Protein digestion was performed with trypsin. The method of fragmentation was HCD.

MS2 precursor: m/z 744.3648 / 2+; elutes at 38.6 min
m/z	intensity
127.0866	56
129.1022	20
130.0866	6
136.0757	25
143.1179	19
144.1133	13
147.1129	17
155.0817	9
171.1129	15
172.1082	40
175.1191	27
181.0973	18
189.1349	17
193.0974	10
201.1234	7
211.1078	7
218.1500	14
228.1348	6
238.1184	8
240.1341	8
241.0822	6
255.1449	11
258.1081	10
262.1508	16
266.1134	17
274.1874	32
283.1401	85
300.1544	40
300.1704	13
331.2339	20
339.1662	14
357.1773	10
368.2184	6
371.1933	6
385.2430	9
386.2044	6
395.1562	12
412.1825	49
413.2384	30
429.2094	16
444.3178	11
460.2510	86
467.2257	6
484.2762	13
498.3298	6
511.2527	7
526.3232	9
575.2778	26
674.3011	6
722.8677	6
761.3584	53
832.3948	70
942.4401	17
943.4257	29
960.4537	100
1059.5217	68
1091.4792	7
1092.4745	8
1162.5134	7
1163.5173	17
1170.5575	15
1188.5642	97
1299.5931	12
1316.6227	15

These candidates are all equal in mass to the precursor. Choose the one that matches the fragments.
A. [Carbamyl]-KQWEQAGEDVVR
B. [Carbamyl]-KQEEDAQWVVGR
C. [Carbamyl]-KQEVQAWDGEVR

Candidate C, [Carbamyl]-KQEVQAWDGEVR. In terms of matched b and y ions, the counts are 6 for A, 7 for B and 13 for C.

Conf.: 0.99
Peak labels: y1 +R at 175.1191; y2 +V at 274.1874; y4 +GE at 460.2510; y5 +D at 575.2778; y6 +W at 761.3584; y7 +A at 832.3948; y8 +Q at 960.4537; y9 +V at 1059.5217; y10 +E at 1188.5642; y11 +Q at 1316.6227; b1 +[Carbamyl]-K at 172.1082; b2 +Q at 300.1704; b3 +E at 429.2094; y3-NH3 at 386.2044; y8-H2O at 942.4401; y8-NH3 at 943.4257; y10-H2O at 1170.5575; y11-NH3 at 1299.5931; b2-NH3 at 283.1401; b3-NH3 at 412.1825; b4-NH3 at 511.2527; a1 at 144.1133; internal VQ at 228.1348; internal QE at 258.1081; internal QEV-H2O at 339.1662; internal QEV at 357.1773